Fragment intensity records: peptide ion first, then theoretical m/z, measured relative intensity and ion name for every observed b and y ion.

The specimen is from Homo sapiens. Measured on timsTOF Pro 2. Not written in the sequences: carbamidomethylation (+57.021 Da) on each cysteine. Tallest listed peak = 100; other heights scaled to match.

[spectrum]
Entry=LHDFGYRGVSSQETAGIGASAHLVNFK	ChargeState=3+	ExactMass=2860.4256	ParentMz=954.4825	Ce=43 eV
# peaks
moz:366.1772, abundance:44.7, id:b3
moz:408.2242, abundance:78.0, id:y3
moz:522.2853, abundance:96.2, id:y10(2+)
moz:578.8273, abundance:55.3, id:y11(2+)
moz:607.3380, abundance:52.3, id:y12(2+)
moz:620.3766, abundance:68.2, id:y5
moz:674.3256, abundance:18.9, id:b12(2+)
moz:757.4355, abundance:35.6, id:y6
moz:789.3708, abundance:100.0, id:b14(2+)
moz:824.8893, abundance:82.6, id:b15(2+)
moz:828.4727, abundance:47.7, id:y7
moz:853.4001, abundance:75.8, id:b16(2+)
moz:909.9421, abundance:68.2, id:b17(2+)
moz:958.4973, abundance:16.7, id:y19(2+)
moz:973.9714, abundance:53.0, id:b19(2+)
moz:1043.5632, abundance:70.5, id:y10
moz:1175.1010, abundance:46.2, id:y23(2+)
moz:1213.6688, abundance:27.3, id:y12
moz:1227.6117, abundance:30.3, id:b24(2+)
moz:1284.6332, abundance:55.3, id:b25(2+)
moz:1284.7059, abundance:15.1, id:y13
moz:1306.1486, abundance:27.3, id:y25(2+)

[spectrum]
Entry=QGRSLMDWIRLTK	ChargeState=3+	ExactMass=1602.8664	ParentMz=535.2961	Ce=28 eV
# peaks
moz:248.1605, abundance:57.6, id:y2
moz:408.7581, abundance:27.2, id:y6(2+)
moz:517.3456, abundance:33.2, id:y4
moz:531.7919, abundance:66.4, id:y8(2+)
moz:542.3045, abundance:42.8, id:b5
moz:622.3218, abundance:100.0, id:b10(2+)
moz:630.4297, abundance:68.2, id:y5
moz:673.3450, abundance:26.7, id:b6
moz:678.8639, abundance:69.1, id:b11(2+)
moz:729.3878, abundance:79.2, id:b12(2+)
moz:738.4112, abundance:30.4, id:y12(2+)
moz:788.3719, abundance:43.3, id:b7
moz:816.5090, abundance:12.0, id:y6
moz:931.5359, abundance:43.8, id:y7
moz:974.4512, abundance:17.5, id:b8

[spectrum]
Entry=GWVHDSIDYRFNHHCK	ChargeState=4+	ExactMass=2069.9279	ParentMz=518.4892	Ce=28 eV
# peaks
moz:244.1080, abundance:58.2, id:b2
moz:307.1435, abundance:67.2, id:y2
moz:398.1928, abundance:63.3, id:b7(2+)
moz:444.2024, abundance:76.3, id:y3
moz:480.2354, abundance:67.2, id:b4
moz:581.2613, abundance:100.0, id:y4
moz:581.2722, abundance:89.3, id:y8(2+)
moz:595.2623, abundance:40.7, id:b5
moz:615.2885, abundance:52.0, id:b10(2+)
moz:638.7856, abundance:44.1, id:y9(2+)
moz:682.2944, abundance:41.2, id:b6
moz:688.8228, abundance:39.0, id:b11(2+)
moz:695.3042, abundance:37.3, id:y5
moz:695.3277, abundance:74.6, id:y10(2+)
moz:738.8437, abundance:65.5, id:y11(2+)
moz:745.8442, abundance:79.1, id:b12(2+)
moz:795.3784, abundance:44.1, id:b7
moz:796.3572, abundance:52.0, id:y12(2+)
moz:814.3737, abundance:91.0, id:b13(2+)
moz:842.3726, abundance:62.7, id:y6
moz:910.4053, abundance:54.2, id:b8
moz:914.4208, abundance:65.0, id:y14(2+)

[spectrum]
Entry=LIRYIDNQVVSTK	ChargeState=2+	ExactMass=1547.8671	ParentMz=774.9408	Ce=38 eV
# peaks
moz:335.1925, abundance:50.4, id:y3
moz:434.2609, abundance:60.9, id:y4
moz:533.3293, abundance:42.8, id:y5
moz:546.3398, abundance:74.4, id:b4
moz:659.4239, abundance:45.9, id:b5
moz:774.4509, abundance:100.0, id:b6
moz:775.4308, abundance:86.5, id:y7
moz:888.4938, abundance:61.7, id:b7
moz:890.4578, abundance:84.2, id:y8
moz:1016.5524, abundance:98.5, id:b8
moz:1115.6207, abundance:25.6, id:b9
moz:1166.6052, abundance:30.8, id:y10
moz:1214.6892, abundance:74.4, id:b10
moz:1301.7212, abundance:58.6, id:b11
moz:1322.7063, abundance:30.1, id:y11
moz:1402.7689, abundance:60.2, id:b12

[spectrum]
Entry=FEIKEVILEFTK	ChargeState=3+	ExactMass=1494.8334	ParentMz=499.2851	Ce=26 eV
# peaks
moz:248.1605, abundance:71.5, id:y2
moz:277.1183, abundance:41.2, id:b2
moz:390.2024, abundance:66.7, id:b3
moz:395.2289, abundance:87.9, id:y3
moz:518.2973, abundance:53.3, id:b4
moz:524.2715, abundance:58.8, id:y4
moz:553.8264, abundance:67.3, id:y9(2+)
moz:610.3685, abundance:52.1, id:y10(2+)
moz:637.3555, abundance:55.2, id:y5
moz:647.3399, abundance:67.9, id:b5
moz:674.8898, abundance:48.5, id:y11(2+)
moz:746.4083, abundance:100.0, id:b6
moz:750.4396, abundance:64.8, id:y6
moz:849.5081, abundance:59.4, id:y7
moz:859.4924, abundance:38.8, id:b7
moz:978.5506, abundance:57.0, id:y8
moz:1101.6190, abundance:35.8, id:b9
moz:1106.6456, abundance:42.4, id:y9

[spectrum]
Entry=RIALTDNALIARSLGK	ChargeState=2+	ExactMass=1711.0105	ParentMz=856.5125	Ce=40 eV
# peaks
moz:404.2504, abundance:40.3, id:y4
moz:631.3886, abundance:41.1, id:y6
moz:670.3882, abundance:66.6, id:b6
moz:784.4312, abundance:31.9, id:b7
moz:855.4683, abundance:81.3, id:b8
moz:857.5567, abundance:100.0, id:y8
moz:1042.6367, abundance:31.2, id:y10
moz:1371.7954, abundance:10.3, id:y13